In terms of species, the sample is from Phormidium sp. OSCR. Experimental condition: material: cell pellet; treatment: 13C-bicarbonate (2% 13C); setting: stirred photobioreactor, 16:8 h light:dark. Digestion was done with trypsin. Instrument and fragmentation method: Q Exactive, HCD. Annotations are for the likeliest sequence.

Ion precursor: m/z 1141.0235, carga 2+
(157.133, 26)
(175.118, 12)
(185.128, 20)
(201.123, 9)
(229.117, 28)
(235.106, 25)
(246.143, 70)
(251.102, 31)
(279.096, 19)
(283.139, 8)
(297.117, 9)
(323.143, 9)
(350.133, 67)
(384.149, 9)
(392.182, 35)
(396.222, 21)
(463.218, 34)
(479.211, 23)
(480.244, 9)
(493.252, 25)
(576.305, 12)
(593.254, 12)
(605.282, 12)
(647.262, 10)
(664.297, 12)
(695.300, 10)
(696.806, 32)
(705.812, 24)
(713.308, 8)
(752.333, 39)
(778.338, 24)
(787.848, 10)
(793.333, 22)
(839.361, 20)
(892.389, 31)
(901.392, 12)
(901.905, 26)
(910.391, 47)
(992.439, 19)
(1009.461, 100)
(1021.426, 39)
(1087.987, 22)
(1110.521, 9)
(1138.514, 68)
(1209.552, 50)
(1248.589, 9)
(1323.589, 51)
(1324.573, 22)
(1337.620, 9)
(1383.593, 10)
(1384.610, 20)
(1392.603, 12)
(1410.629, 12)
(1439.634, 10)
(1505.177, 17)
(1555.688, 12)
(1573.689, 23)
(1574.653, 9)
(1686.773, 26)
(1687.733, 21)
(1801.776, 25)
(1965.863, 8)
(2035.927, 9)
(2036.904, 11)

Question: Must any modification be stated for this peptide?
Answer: None to report.

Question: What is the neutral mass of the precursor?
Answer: 2280.032 Da; that is (m/z − 1.00728) times 2.

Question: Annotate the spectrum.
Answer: 157.133 [int AI-CO]; 185.128 [int AI]; 201.123 [int LS]; 229.117 [y2-NH3]; 235.106 [int YA]; 246.143 [y2]; 251.102 [int SY]; 279.096 [int DY]; 323.143 [b3]; 350.133 [int DYA]; 392.182 [int YLD]; 463.218 [y4-NH3]; 479.211 [int SYLD]; 480.244 [y4]; 493.252 [b5]; 605.282 [b13 2+]; 696.806 [b15-H2O 2+]; 705.812 [b15 2+]; 752.333 [b8]; 778.338 [b16-H2O 2+]; 839.361 [b9]; 892.389 [b10-H2O]; 901.392 [b18 2+]; 910.391 [b10]; 992.439 [b11-NH3]; 1009.461 [b11]; 1110.521 [a12]; 1138.514 [b12]; 1209.552 [b13]; 1323.589 [b14]; 1392.603 [b15-H2O]; 1410.629 [b15]; 1555.688 [b16-H2O]; 1573.689 [b16]; 1686.773 [b17]; 1801.776 [b18]; 2035.927 [b20]

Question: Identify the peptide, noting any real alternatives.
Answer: ANHGLSGDSAVEANSYLDYAIN (prob. 99%)

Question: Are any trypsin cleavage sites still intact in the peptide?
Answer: Missed sites: 0.

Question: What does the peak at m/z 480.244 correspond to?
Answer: The peak at m/z 480.244 belongs to y4, i.e. the last 4 residues (YAIN), charge 1+.

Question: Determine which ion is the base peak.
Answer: You are looking at b11 at m/z 1009.461, which corresponds to the first 11 residues (ANHGLSGDSAV), charge 1+.

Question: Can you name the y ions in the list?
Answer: y2 and y4.